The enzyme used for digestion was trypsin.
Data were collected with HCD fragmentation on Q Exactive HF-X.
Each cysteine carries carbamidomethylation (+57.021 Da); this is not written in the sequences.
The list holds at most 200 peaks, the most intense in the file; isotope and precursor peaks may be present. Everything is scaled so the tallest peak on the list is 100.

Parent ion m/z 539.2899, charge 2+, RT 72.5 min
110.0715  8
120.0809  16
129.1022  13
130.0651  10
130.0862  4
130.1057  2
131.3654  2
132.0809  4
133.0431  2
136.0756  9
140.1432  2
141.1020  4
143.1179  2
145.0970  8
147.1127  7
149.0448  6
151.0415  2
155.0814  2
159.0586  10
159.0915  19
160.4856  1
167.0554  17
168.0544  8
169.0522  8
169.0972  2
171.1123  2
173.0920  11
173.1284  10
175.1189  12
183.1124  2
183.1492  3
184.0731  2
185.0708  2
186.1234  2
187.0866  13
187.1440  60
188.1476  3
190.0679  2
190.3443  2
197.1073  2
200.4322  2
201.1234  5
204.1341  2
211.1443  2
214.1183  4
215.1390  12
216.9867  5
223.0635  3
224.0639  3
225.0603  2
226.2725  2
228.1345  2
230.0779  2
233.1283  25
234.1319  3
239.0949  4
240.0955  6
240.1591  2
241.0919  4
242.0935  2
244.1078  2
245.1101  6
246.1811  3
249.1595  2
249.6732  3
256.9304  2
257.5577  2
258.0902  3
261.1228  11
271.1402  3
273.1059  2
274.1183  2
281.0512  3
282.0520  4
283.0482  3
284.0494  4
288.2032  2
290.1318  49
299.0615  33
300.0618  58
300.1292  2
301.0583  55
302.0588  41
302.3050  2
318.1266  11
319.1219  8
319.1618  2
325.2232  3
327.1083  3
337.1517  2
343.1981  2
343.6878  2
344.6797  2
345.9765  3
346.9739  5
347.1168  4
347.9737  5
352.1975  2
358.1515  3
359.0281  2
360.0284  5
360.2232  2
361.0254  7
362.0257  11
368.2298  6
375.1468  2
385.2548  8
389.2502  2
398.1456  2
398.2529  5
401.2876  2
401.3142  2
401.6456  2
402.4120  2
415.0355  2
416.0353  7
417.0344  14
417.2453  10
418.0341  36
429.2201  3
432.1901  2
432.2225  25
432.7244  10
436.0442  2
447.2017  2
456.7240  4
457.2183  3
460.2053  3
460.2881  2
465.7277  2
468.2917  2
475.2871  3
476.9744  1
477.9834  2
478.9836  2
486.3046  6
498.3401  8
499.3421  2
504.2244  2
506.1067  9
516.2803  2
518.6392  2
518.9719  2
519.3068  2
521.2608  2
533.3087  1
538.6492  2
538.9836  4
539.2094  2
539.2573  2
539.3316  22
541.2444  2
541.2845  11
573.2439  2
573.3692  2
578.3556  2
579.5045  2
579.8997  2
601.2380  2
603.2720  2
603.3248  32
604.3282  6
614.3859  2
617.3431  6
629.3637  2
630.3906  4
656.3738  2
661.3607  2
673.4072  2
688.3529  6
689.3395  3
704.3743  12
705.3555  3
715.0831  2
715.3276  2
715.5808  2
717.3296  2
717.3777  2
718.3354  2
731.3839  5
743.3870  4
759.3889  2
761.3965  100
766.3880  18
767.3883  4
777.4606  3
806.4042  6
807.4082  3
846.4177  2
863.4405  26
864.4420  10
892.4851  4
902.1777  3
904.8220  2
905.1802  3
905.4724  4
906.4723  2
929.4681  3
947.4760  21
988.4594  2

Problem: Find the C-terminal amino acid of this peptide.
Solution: K = lysine.

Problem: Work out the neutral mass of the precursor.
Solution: 1076.565 Da. Working: subtract the proton mass 1.00728 from the m/z, then multiply by 2.

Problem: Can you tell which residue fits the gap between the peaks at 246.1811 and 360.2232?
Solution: The difference is 114.0421, which corresponds to asparagine (N), residue mass 114.0429.

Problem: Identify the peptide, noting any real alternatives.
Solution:
  TLPYWGNVK - 0.99

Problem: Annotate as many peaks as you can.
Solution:
147.1127	y(1)
246.1811	y(2)
360.2232	y(3)
417.2453	y(4)
603.3248	y(5)
766.3880	y(6)
863.4405	y(7)
432.2225	y(7)++
215.1390	b(2)
129.1022	y(1)-H2O
130.0862	y(1)-NH3
343.1981	y(3)-NH3
846.4177	y(7)-NH3
187.1440	a(2)
271.1402	int. GNV
358.1515	int. WGN
447.2017	int. PYW
457.2183	int. WGNV
504.2244	int. PYWG
136.0756	Y immonium
159.0915	W immonium
130.1057	y(1)-H2O M+1
188.1476	a(2) M+1
432.7244	y(7)++ M+1
604.3282	y(5) M+1
767.3883	y(6) M+1
864.4420	y(7) M+1

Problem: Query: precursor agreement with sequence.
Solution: The m/z calculates to 539.2900, so the error is -0.2 ppm.

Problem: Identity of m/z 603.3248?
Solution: At m/z 603.3248 the ion is y(5), which denotes the last 5 residues (WGNVK), charge 1+.

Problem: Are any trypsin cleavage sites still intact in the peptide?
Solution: Zero.